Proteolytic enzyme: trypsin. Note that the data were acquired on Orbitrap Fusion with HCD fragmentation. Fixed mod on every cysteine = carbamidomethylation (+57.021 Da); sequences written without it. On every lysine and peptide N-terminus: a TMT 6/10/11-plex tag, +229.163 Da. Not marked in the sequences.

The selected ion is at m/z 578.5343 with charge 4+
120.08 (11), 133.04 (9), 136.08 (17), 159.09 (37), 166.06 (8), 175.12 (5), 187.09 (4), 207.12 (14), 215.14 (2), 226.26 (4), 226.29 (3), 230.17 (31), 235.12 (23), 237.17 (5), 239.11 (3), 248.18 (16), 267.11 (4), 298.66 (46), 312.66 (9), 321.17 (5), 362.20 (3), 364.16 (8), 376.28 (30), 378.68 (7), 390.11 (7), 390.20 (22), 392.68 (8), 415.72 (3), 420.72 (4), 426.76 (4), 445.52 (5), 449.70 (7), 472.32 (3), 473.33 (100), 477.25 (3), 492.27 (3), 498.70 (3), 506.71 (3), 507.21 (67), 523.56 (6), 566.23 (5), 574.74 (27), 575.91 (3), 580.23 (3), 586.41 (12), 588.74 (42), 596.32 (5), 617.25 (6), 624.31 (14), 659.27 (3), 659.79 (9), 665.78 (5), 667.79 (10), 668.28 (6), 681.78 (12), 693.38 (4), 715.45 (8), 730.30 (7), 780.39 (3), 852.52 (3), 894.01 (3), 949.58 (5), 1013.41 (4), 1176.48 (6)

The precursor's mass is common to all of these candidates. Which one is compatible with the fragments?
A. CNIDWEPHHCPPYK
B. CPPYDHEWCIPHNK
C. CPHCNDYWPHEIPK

Select C (CPHCNDYWPHEIPK). Matching b and y ions: 2 for A, 2 for B and 20 for C.

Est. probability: 0.99
Marked peaks:
376.28 y1
473.33 y2
237.17 y2^2
586.41 y3
715.45 y4
852.52 y5
426.76 y5^2
949.58 y6
390.20 b1
624.31 b3
312.66 b3^2
392.68 b4^2
449.70 b5^2
1013.41 b6
507.21 b6^2
1176.48 b7
588.74 b7^2
681.78 b8^2
730.30 b9^2
575.91 b11^3
498.70 b6-NH3^2
580.23 b7-NH3^2
362.20 a1
596.32 a3
207.12 int PH-CO
235.12 int PH
239.11 int HE-CO
267.11 int HE
364.16 int PHE
390.11 int CND
477.25 int PHEI
133.04 imm C(cam)
136.08 imm Y
159.09 imm W
230.17 intact tag